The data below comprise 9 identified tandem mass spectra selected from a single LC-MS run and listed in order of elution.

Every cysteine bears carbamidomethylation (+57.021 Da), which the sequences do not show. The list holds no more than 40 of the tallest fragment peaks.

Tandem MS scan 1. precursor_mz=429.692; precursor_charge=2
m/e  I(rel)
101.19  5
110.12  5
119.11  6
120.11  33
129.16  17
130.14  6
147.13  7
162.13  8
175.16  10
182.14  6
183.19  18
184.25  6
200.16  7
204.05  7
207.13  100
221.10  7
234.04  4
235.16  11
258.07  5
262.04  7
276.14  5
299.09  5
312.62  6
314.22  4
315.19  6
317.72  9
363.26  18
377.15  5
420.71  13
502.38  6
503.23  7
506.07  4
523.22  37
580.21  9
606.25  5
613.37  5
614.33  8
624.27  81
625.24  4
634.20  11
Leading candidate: SFTCSTR
Estimated probability: 0.98
Next best: none
Modifications: only the fixed ones
Matched intensity: 62%
Neutral mass: 857.369 Da
Assigned peaks:
- 120.11: immonium F
- 175.16: y1
- 207.13: a2
- 235.16: b2
- 276.14: y2
- 312.62: y5 2+
- 363.26: y3
- 420.71: prec-H2O 2+
- 523.22: y4
- 606.25: y5-H2O
- 624.27: y5
- 625.24: y5 M+1

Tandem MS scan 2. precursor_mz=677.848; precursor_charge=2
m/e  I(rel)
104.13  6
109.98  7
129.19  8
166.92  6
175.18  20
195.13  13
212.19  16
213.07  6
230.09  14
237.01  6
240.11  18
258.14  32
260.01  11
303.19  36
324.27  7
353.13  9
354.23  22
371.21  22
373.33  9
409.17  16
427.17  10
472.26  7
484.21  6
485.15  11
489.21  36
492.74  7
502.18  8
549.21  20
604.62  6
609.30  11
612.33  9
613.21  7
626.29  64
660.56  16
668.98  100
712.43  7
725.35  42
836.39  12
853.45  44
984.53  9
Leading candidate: QELMQVHGEKR
Estimated probability: 0.99
Next best: none
Modifications: none
Matched intensity: 83%
Neutral mass: 1353.681 Da
Assigned peaks:
- 104.13: immonium M
- 109.98: immonium H
- 175.18: y1
- 230.09: a2
- 240.11: b2-H2O
- 258.14: b2
- 303.19: y2
- 353.13: b3-H2O
- 354.23: b3-NH3 or y6-H2O 2+
- 371.21: b3
- 427.17: y7 2+
- 472.26: y4-NH3
- 484.21: b4-H2O
- 485.15: b4-NH3
- 489.21: y4
- 492.74: y8 2+
- 502.18: b4
- 549.21: y9 2+
- 609.30: y5-NH3
- 612.33: b5-H2O
- 626.29: y5
- 668.98: prec-H2O 2+
- 712.43: b6-NH3
- 725.35: y6
- 836.39: y7-NH3
- 853.45: y7
- 984.53: y8

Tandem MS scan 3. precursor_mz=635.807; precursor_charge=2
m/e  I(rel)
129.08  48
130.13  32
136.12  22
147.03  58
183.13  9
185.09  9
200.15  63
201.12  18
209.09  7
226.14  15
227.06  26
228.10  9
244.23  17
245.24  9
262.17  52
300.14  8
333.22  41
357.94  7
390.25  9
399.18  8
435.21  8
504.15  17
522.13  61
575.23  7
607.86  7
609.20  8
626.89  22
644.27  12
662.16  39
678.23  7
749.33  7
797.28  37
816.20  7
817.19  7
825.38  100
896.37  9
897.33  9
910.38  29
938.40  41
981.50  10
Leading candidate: SRMEASYLADK
Estimated probability: 0.99
Next best: none
Modifications: none
Matched intensity: 65%
Neutral mass: 1269.599 Da
Assigned peaks:
- 129.08: y1-H2O
- 136.12: immonium Y
- 147.03: y1
- 226.14: b2-H2O
- 227.06: b2-NH3
- 244.23: b2
- 262.17: y2
- 333.22: y3
- 357.94: b3-NH3
- 504.15: b4
- 575.23: b5
- 609.20: y5
- 626.89: prec-H2O 2+
- 644.27: b6-H2O
- 662.16: b6
- 678.23: y6-H2O
- 749.33: y7-H2O
- 825.38: b7
- 896.37: y8
- 910.38: a8
- 938.40: b8
- 981.50: a9

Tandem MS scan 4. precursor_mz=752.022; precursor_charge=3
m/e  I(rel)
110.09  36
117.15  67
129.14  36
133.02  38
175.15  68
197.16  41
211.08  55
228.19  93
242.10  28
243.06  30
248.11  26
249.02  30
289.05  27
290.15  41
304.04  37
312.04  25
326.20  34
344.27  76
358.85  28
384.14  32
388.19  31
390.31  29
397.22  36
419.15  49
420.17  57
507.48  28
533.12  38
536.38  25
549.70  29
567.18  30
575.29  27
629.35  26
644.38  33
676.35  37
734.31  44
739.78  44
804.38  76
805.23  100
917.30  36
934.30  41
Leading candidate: VQCSGDLQLAHQLQQEEDR
Estimated probability: 0.90
Next best: none
Modifications: only the fixed ones
Matched intensity: 32%
Neutral mass: 2253.044 Da
Assigned peaks:
- 110.09: immonium H
- 175.15: y1
- 228.19: b2
- 290.15: y2
- 388.19: b3
- 419.15: y3
- 575.29: y14 3+
- 629.35: b6-H2O
- 676.35: y5
- 804.38: y6
- 934.30: y16 2+

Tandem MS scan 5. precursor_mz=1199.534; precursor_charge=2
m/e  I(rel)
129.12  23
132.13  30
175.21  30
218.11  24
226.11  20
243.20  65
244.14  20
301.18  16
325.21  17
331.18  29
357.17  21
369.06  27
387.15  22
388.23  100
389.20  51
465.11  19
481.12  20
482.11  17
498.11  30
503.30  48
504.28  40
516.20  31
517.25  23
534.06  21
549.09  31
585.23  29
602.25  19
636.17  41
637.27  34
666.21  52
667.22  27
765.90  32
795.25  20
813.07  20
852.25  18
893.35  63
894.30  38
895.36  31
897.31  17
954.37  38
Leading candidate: NQGSELSGVISSACDKESNMER
Estimated probability: 0.90
Next best: none
Modifications: only the fixed ones
Matched intensity: 32%
Neutral mass: 2397.053 Da
Assigned peaks:
- 175.21: y1
- 226.11: b2-NH3
- 243.20: b2
- 369.06: b4-H2O
- 387.15: b4
- 498.11: b5-H2O
- 516.20: b5
- 549.09: y4
- 636.17: y5
- 893.35: y7
- 894.30: y7 M+1

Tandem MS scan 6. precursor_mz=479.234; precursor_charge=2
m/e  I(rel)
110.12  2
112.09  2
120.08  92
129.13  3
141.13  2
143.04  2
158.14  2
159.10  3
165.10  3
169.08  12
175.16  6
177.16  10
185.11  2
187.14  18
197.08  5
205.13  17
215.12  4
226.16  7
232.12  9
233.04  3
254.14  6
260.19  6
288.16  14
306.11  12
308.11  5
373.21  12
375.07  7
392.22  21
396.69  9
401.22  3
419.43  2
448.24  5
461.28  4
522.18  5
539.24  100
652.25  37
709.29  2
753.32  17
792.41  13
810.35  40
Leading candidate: FGTIFCGR
Estimated probability: 0.99
Next best: none
Modifications: only the fixed ones
Matched intensity: 65%
Neutral mass: 956.453 Da
Assigned peaks:
- 175.16: y1
- 177.16: a2
- 187.14: b2-H2O
- 205.13: b2
- 215.12: y2-NH3
- 232.12: y2
- 288.16: b3-H2O
- 306.11: b3
- 375.07: y3-NH3
- 392.22: y3
- 396.69: y7-H2O 2+
- 401.22: b4-H2O
- 522.18: y4-NH3
- 539.24: y4
- 652.25: y5
- 753.32: y6
- 792.41: y7-H2O
- 810.35: y7

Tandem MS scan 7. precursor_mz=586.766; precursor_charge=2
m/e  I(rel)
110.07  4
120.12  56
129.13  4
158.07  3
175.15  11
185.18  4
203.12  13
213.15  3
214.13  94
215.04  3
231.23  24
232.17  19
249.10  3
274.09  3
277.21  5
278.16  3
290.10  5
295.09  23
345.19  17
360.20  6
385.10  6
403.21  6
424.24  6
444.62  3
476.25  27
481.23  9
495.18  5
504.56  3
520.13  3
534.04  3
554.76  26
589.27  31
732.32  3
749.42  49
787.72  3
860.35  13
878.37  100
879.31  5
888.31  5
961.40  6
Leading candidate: FM(ox)ECLMIGR
Estimated probability: 0.99
Next best: none
Modifications: oxidation on M2
Matched intensity: 66%
Neutral mass: 1171.517 Da
Assigned peaks:
- 158.07: y1-NH3
- 175.15: y1
- 214.13: y2-H2O
- 232.17: y2
- 277.21: b2-H2O
- 295.09: b2
- 345.19: y3
- 424.24: b3
- 476.25: y4
- 589.27: y5
- 732.32: y6-NH3
- 749.42: y6
- 860.35: y7-H2O
- 878.37: y7
- 879.31: y7 M+1

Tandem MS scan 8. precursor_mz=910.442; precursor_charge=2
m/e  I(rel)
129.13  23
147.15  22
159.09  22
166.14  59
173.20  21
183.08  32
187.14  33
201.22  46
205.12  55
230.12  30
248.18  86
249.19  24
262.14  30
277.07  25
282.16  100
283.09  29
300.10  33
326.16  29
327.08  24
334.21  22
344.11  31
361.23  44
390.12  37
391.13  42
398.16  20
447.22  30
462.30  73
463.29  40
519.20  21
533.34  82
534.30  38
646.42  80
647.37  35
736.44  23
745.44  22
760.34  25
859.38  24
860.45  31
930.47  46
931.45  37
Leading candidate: M(ox)ELEADNAGITEILER
Estimated probability: 0.90
Next best: none
Modifications: oxidation on M1
Matched intensity: 10%
Neutral mass: 1818.869 Da
Assigned peaks:
- 277.07: b2
- 390.12: b3
- 519.20: b4
- 760.34: y6
- 930.47: y8

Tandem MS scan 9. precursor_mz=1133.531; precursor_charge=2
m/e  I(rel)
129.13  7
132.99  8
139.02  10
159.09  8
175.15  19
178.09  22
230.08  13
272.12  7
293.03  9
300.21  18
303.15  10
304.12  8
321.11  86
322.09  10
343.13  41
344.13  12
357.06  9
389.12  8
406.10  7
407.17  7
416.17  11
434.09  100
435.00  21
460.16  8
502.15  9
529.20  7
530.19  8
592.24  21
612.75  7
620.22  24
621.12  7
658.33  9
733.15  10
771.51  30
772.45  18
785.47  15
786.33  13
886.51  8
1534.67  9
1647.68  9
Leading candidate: CCLWIQDLCMDLQNLKR
Estimated probability: 0.99
Next best: none
Modifications: only the fixed ones
Matched intensity: 63%
Neutral mass: 2265.047 Da
Assigned peaks:
- 132.99: a1
- 159.09: immonium W
- 175.15: y1
- 293.03: a2
- 303.15: y2
- 321.11: b2
- 406.10: a3
- 416.17: y3 or b3-H2O
- 434.09: b3
- 435.00: b3 M+1
- 530.19: y4
- 592.24: a4
- 620.22: b4
- 621.12: b4 M+1
- 658.33: y5
- 733.15: b5
- 771.51: y6
- 772.45: y6 M+1
- 886.51: y7

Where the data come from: Spectral libraries for DIA and PRM assays of viral proteins were also generated. Proteins were digested with trypsin. Spectra from Orbitrap Fusion Lumos. Expect fragment mass errors of up to 0.5 m/z.